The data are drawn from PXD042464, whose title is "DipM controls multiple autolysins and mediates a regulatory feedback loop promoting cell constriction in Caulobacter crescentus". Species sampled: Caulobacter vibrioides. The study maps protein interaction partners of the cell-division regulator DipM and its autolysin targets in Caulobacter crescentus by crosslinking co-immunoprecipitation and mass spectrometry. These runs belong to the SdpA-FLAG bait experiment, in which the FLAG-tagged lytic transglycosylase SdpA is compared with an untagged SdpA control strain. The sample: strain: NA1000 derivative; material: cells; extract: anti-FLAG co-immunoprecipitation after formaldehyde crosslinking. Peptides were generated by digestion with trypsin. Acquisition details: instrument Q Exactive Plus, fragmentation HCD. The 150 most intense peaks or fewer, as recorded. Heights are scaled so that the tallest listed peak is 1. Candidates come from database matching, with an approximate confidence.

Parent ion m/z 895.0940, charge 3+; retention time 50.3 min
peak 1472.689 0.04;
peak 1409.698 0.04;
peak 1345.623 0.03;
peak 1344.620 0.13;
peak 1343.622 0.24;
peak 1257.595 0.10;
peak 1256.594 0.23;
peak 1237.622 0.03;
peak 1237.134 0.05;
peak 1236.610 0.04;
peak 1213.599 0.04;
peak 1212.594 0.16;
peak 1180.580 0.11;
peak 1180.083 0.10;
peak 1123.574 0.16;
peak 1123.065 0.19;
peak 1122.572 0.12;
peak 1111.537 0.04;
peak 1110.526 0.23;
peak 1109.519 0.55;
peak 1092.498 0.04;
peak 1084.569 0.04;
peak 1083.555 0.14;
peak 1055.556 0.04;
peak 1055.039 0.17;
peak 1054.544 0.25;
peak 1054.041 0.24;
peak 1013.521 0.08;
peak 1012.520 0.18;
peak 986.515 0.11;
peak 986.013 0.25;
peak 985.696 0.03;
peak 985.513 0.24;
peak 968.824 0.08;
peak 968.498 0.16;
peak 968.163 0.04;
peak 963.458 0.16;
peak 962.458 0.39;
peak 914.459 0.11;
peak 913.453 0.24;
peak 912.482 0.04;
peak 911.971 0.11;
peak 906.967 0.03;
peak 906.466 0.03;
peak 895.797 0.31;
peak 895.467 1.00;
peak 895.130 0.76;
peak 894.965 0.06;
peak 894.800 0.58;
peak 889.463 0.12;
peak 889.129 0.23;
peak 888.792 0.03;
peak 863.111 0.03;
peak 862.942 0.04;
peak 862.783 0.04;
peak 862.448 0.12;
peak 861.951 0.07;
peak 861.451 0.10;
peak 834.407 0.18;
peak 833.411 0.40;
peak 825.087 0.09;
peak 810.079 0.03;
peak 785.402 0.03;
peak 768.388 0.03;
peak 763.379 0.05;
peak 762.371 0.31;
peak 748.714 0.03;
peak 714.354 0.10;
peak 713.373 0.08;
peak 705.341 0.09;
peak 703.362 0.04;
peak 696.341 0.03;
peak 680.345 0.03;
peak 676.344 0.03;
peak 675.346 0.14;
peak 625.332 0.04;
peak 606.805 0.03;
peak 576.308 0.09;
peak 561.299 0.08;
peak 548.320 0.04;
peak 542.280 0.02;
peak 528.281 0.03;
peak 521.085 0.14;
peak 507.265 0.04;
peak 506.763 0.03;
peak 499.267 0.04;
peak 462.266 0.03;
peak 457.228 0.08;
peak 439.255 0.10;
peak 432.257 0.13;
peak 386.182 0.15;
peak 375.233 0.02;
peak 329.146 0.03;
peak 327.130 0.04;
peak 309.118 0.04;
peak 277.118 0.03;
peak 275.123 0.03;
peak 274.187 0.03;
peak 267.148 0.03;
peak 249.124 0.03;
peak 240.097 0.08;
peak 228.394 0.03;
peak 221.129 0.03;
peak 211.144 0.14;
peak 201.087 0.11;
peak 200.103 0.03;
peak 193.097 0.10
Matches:
- TFHIGGTAQVAEQSFFEASNEGTVR 99%
PTMs: none | Elemental formula: C117H175N33O40 | Error: -2.7 ppm | Bonds covered: 20 of 24 | Organism: Caulobacter vibrioides | Order not fixed by the main ion series: T1-F2, G5-T7, V24-R25
Peak identities: 200.103 = internal AQ, 201.087 = internal AE, 221.129 = a2, 249.124 = b2, 274.187 = y2, 277.118 = internal FE, 329.146 = internal AEQ, 375.233 = y3, 386.182 = b3, 432.257 = y4, 457.228 = b9 2+, 499.267 = b4, 506.763 = b10 2+, 542.280 = b11 2+, 561.299 = y5, 606.805 = b12 2+, 675.346 = y6, 676.344 = y6 isotope, 696.341 = b7-H2O, 705.341 = b14-H2O 2+, 714.354 = b7, 762.371 = y7, 763.379 = y7 isotope, 785.402 = b8, 833.411 = y8, 834.407 = y8 isotope, 913.453 = b9, 914.459 = b9 isotope, 962.458 = y9, 963.458 = y9 isotope, 1012.520 = b10, 1013.521 = b10 isotope, 1055.556 = a11, 1083.555 = b11, 1092.498 = y10-NH3, 1109.519 = y10, 1110.526 = y10 isotope, 1111.537 = y10 2nd isotope, 1212.594 = b12, 1213.599 = b12 isotope, 1256.594 = y11, 1257.595 = y11 isotope, 1343.622 = y12, 1344.620 = y12 isotope, 1345.623 = y12 2nd isotope, 1409.698 = b14-H2O